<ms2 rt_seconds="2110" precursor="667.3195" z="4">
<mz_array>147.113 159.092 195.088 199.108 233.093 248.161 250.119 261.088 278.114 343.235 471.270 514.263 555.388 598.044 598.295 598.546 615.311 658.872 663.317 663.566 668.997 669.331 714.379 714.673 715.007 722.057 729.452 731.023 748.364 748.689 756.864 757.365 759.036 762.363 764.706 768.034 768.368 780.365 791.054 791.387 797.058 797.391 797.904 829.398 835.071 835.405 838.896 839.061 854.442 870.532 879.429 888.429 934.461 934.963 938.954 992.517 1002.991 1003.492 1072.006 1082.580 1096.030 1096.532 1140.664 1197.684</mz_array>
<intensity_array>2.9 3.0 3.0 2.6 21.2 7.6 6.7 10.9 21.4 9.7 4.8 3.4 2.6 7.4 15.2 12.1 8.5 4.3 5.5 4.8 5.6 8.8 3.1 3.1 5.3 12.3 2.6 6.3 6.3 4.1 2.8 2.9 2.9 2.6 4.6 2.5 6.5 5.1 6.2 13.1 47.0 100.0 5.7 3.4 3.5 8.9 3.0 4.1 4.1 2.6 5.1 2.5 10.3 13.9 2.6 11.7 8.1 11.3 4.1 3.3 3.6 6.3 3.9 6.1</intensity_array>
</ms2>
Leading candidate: YNPTWHC(cam)IVGRNFGSYVTHETK
Estimated confidence: 99%
PTMs: carbamidomethylation on C7; Formula: C120H172N34O34S; Calculated mass: 2665.2496 Da; Error: -0.3 ppm; Bond coverage: 14 of 21; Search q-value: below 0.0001; Neutral mass: 2665.249 Da; Order not fixed by the main ion series: G10-Y16, H19-E20
Identified fragments: y1 = 147.11, Imm-W = 159.09, y2 = 248.16, a2 = 250.12, b2-NH3 = 261.09, b2 = 278.11, y4 = 514.26, y20^4 = 598.04, y20^4 M+1 = 598.30, y20^4 M+2 = 598.55, y5 = 615.31, y17^3 = 669.00, y17^3 M+1 = 669.33, y6 = 714.38, y18^3 = 731.02, y13^2 = 748.36, y19^3 = 764.71, y20^3 = 797.06, y20^3 M+1 = 797.39, y14^2 = 797.90, y21^3 = 835.07, y21^3 M+1 = 835.41, y15^2 = 854.44, y16^2 = 934.46, y16^2 M+1 = 934.96, y17^2 = 1002.99, y9-H2O = 1003.49, y18^2 = 1096.03, y18^2 M+1 = 1096.53
Another precursor seems to contribute: HGGNVSLDVLPVK (2+), giving b2 = 195.09, y3 = 343.24, y5 = 555.39, b8 = 780.37, y8 = 870.53, b9 = 879.43, b10 = 992.52, y11 = 1140.66, y12 = 1197.68

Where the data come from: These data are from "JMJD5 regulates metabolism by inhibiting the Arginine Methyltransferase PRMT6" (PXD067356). Species listed for the study: Homo sapiens and Mus musculus. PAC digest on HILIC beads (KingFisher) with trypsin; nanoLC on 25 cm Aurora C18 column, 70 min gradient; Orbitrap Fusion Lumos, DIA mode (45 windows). Conditions of this sample: genotype: JMJD5 wild type. Digestion was done with trypsin. Which instrument and fragmentation? Orbitrap Fusion Lumos and HCD.